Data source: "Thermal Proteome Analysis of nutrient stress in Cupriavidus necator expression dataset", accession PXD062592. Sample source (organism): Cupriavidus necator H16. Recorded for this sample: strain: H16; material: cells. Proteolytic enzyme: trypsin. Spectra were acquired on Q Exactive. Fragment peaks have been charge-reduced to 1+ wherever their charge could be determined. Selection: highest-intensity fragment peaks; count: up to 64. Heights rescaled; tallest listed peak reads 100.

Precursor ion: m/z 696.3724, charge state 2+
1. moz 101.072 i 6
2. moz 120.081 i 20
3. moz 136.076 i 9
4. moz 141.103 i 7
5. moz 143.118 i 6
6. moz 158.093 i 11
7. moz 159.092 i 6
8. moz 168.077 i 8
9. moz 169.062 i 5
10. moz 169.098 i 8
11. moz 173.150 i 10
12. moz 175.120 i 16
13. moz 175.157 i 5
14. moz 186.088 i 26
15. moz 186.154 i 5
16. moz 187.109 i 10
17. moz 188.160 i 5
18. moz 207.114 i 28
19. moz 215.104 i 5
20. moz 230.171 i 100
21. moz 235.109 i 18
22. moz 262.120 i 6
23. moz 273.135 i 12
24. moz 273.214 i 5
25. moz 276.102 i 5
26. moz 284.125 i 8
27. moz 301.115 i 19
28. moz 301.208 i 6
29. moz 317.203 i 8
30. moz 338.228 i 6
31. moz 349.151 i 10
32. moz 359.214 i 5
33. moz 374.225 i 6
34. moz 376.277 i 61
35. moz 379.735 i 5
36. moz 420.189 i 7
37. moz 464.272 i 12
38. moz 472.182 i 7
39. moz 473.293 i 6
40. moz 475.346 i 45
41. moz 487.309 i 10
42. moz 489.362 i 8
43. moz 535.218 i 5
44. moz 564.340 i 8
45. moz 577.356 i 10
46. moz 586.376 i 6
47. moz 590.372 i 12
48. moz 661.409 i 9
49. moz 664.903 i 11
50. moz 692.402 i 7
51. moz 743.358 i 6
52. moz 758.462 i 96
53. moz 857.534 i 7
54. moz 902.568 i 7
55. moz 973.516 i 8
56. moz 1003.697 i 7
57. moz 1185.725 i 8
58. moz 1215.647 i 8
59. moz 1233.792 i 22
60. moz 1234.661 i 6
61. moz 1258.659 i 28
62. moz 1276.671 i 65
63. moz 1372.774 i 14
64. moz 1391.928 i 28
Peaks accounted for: y1 = 376.277, y2 = 475.346, y3 = 590.372, y4 = 661.409, y5 = 758.462, y5++ = 379.735, y6 = 857.534, b2 = 235.109, b3 = 349.151, b4 = 420.189, b5 = 535.218, a2 = 207.114, int(PAD) = 284.125, int(NAD) = 301.115, imm. F = 120.081, whole tag = 230.171
Assignment: SFNADVPADVK[+229.1629]
Probability correct: 99%
Also possible: nothing close
Molecular formula: C59[13C]4H99N14[15N]O20; Matched intensity: 48%; Cleavages seen: 9 of 10; Taxon: Cupriavidus necator